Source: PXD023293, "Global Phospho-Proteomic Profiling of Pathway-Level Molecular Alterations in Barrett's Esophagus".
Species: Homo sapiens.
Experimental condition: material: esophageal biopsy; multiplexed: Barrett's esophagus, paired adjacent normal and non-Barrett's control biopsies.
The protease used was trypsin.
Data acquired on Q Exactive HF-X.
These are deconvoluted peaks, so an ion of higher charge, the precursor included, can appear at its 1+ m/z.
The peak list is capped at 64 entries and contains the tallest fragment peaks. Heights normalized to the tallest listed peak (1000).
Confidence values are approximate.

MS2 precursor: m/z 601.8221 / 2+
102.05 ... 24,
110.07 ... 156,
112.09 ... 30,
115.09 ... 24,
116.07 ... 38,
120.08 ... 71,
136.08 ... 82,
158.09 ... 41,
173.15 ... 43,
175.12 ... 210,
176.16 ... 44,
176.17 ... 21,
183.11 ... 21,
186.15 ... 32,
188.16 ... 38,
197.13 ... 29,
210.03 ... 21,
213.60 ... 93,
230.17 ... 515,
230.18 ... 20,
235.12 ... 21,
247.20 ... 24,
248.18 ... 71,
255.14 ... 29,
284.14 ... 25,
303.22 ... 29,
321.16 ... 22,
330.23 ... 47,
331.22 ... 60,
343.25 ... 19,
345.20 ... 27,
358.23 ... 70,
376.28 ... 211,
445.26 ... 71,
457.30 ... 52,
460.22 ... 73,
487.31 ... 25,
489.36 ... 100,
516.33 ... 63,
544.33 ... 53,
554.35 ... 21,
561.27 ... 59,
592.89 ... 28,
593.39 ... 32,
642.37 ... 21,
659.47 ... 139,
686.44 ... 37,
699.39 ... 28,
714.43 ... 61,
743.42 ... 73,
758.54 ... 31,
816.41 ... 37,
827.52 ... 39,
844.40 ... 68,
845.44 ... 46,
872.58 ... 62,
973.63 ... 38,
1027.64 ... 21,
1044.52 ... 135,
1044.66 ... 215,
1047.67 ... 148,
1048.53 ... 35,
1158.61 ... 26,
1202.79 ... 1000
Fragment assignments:
  175.12 y1 +R
  642.37 y5
  743.42 y6 +T
  345.20 b1 +[TMT6plex]-D
  460.22 b2 +D
  561.27 b3 +T
  844.40 b5 +PW
  158.09 y1-17
  816.41 a5
  112.09 R-17 immonium
  230.17 tag ion
Best match: [TMT6plex]-DDTPWIAR
Reliability: 0.55